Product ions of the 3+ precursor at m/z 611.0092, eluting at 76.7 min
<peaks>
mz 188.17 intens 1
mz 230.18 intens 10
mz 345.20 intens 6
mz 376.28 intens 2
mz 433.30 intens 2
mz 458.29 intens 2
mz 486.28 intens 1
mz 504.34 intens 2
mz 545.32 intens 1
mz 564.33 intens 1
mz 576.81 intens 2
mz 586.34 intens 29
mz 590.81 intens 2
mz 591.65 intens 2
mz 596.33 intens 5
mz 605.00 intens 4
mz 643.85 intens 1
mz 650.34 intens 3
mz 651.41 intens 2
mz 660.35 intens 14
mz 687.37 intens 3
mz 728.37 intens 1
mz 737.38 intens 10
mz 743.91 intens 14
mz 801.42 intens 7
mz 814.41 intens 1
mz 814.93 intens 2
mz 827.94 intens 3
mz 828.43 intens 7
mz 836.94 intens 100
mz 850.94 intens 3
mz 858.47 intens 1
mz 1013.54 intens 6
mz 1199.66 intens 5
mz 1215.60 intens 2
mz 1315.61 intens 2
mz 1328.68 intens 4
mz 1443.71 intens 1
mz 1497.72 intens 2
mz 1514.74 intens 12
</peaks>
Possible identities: no reliable match
Precursor neutral mass: 1830.006 Da

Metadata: The biological source of the sample is Escherichia coli. Experimental condition: strain: DH5-alpha; material: cell lysate digest; medium: LB broth. Enzyme used for proteolysis: trypsin. The measurements used Orbitrap Fusion as the mass spectrometer and HCD for fragmentation.